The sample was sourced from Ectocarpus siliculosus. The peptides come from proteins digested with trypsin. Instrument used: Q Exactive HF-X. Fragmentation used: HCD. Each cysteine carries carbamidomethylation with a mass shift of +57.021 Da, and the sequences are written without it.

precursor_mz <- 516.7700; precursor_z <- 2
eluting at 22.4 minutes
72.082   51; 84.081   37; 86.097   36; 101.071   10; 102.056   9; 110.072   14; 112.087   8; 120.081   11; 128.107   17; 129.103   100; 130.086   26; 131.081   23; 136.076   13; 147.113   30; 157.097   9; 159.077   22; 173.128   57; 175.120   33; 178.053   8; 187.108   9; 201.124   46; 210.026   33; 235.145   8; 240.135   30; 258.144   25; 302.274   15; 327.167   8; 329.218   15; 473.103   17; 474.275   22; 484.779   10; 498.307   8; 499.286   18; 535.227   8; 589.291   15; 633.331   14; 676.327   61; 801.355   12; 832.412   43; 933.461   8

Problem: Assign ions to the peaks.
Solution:
129.103  y1-H2O
676.327  y8
173.128  a2
72.082  imm V
201.124  b2
832.412  y10
84.081  imm K-NH3
240.135  b3-H2O
147.113  y1
130.086  y1-NH3
258.144  b3
131.081  int(TG-CO)
474.275  y6
159.077  int(TG)
589.291  y7
187.108  int(VS)
157.097  int(GV)
933.461  y11

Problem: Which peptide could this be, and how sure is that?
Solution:
1. VTGVSN(+0.98)GGAAAK (98%)